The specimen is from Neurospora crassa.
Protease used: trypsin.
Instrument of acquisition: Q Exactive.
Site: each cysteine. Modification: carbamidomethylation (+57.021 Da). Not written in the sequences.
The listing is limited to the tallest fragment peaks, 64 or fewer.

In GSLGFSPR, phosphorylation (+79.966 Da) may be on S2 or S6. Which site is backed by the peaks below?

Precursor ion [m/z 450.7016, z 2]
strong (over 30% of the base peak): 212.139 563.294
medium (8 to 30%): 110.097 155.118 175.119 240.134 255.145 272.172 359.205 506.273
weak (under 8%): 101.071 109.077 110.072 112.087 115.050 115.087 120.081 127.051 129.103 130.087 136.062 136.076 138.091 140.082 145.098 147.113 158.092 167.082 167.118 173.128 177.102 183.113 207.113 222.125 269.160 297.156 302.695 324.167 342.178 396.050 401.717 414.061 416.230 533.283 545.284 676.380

The site of modification is S2; the peptide is GS[+79.9663]LGFSPR. Evidence: y3 at 359.205, y4 at 506.273 and y5 at 563.294. Fits S2. Does not fit S6.

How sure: 99%
Interpreted peaks: 175.119 y1 | 272.172 y2 | 359.205 y3 | 506.273 y4 | 563.294 y5 | 676.380 y6 | 158.092 y1-NH3 | 255.145 y2-NH3 | 342.178 y3-NH3 | 545.284 y5-H2O | 127.051 b2-H3PO4 | 240.134 b3-H3PO4 | 297.156 b4-H3PO4 | 401.717 prec-H3PO4 2+ | 112.087 R-NH3 immonium | 120.081 F immonium